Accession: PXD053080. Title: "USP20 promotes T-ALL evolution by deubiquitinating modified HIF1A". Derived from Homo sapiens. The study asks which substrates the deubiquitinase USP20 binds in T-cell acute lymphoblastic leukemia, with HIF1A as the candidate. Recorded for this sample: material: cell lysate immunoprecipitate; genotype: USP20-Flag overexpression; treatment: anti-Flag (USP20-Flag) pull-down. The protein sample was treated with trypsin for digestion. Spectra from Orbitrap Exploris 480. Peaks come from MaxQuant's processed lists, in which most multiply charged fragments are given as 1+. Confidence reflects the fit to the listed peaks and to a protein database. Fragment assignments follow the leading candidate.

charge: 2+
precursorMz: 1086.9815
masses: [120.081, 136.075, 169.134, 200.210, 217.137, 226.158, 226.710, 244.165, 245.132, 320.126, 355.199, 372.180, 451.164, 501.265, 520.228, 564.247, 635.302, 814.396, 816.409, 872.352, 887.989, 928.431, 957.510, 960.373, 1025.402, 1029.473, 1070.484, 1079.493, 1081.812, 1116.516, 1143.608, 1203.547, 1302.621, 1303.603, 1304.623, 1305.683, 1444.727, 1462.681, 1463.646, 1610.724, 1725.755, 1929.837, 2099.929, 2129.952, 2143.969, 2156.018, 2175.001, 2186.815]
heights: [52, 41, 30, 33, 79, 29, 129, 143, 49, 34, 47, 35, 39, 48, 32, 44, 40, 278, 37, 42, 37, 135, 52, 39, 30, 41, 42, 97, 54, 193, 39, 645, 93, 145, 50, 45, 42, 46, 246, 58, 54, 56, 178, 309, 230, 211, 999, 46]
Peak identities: y2 = 244.17, y4 = 501.27, y7 = 814.40, y8 = 928.43, y9 = 1029.47, y10 = 1116.52, y11 = 1203.55, y12 = 1302.62, b2 = 245.13, b5 = 564.25, y3-H2O = 355.20, a2 = 217.14, internal-GFD = 320.13, internal-MGFD = 451.16, imm. F = 120.08
Proposed sequence: IMGFDFC[Carbamidomethyl]VSSTNPSEQEPK
Posterior probability: 99%
Other candidates: none found
Modifications: carbamidomethylation on C7
Formula: C93H141N23O33S2
Calculated mass: 2171.9504 Da
Precursor error: -0.9 ppm
Explained intensity: 35%
Backbone bonds with an ion: 10 of 18
From protein: SCY1-like protein 2 (SCYL2, Q6P3W7)
Measured neutral mass: 2171.948 Da
Stretches of unproven order: I1-M2, G3-D5, F6-C7, P13-E15, Q16-E17, P18-K19